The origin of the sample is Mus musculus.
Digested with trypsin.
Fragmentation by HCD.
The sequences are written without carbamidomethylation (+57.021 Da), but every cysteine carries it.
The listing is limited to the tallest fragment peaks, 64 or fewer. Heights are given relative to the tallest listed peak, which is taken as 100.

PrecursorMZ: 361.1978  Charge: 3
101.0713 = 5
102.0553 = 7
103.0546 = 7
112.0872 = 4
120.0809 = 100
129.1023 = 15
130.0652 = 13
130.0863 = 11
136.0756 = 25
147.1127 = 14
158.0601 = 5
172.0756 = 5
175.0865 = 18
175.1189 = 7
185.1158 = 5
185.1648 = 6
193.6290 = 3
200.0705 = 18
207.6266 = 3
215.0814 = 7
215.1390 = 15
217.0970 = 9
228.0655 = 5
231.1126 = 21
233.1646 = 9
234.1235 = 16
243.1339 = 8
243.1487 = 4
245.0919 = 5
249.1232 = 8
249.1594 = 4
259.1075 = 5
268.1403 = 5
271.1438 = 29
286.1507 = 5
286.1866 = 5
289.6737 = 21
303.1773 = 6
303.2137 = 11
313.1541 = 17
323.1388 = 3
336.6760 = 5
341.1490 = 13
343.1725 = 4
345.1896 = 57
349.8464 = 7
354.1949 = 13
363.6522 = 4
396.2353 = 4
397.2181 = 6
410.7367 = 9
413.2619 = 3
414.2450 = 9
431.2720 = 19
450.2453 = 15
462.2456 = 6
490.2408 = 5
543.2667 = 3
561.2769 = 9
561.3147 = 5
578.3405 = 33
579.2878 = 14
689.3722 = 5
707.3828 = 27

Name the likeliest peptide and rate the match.
NFLEFQRK, very high

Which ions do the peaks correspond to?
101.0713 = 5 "imm Q"
102.0553 = 7 "imm E"
103.0546 = 7 "unassigned"
112.0872 = 4 "imm R-NH3"
120.0809 = 100 "imm F"
129.1023 = 15 "y1-H2O"
130.0652 = 13 "unassigned"
130.0863 = 11 "y1-NH3"
136.0756 = 25 "unassigned"
147.1127 = 14 "y1"
158.0601 = 5 "unassigned"
172.0756 = 5 "unassigned"
175.0865 = 18 "unassigned"
175.1189 = 7 "unassigned"
185.1158 = 5 "unassigned"
185.1648 = 6 "unassigned"
193.6290 = 3 "unassigned"
200.0705 = 18 "unassigned"
207.6266 = 3 "y3-NH3^2"
215.0814 = 7 "unassigned"
215.1390 = 15 "internal LE-CO"
217.0970 = 9 "unassigned"
228.0655 = 5 "unassigned"
231.1126 = 21 "unassigned"
233.1646 = 9 "unassigned"
234.1235 = 16 "a2"
243.1339 = 8 "internal LE"
243.1487 = 4 "unassigned"
245.0919 = 5 "b2-NH3"
249.1232 = 8 "unassigned"
249.1594 = 4 "unassigned"
259.1075 = 5 "unassigned"
268.1403 = 5 "unassigned"
271.1438 = 29 "unassigned"
286.1507 = 5 "unassigned"
286.1866 = 5 "y2-NH3"
289.6737 = 21 "y4^2"
303.1773 = 6 "unassigned"
303.2137 = 11 "y2"
313.1541 = 17 "unassigned"
323.1388 = 3 "unassigned"
336.6760 = 5 "unassigned"
341.1490 = 13 "unassigned"
343.1725 = 4 "unassigned"
345.1896 = 57 "y5-H2O^2"
349.8464 = 7 "unassigned"
354.1949 = 13 "y5^2"
363.6522 = 4 "unassigned"
396.2353 = 4 "unassigned"
397.2181 = 6 "unassigned"
410.7367 = 9 "y6^2"
413.2619 = 3 "y3-H2O"
414.2450 = 9 "y3-NH3"
431.2720 = 19 "y3"
450.2453 = 15 "unassigned"
462.2456 = 6 "unassigned"
490.2408 = 5 "unassigned"
543.2667 = 3 "unassigned"
561.2769 = 9 "internal EFQR"
561.3147 = 5 "y4-NH3"
578.3405 = 33 "y4"
579.2878 = 14 "unassigned"
689.3722 = 5 "y5-H2O"
707.3828 = 27 "y5"

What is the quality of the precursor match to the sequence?
Theoretical m/z = 361.1978, thus error = -0.1 ppm.

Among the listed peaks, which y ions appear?
y1, y2, y3, y4, y5 and y6.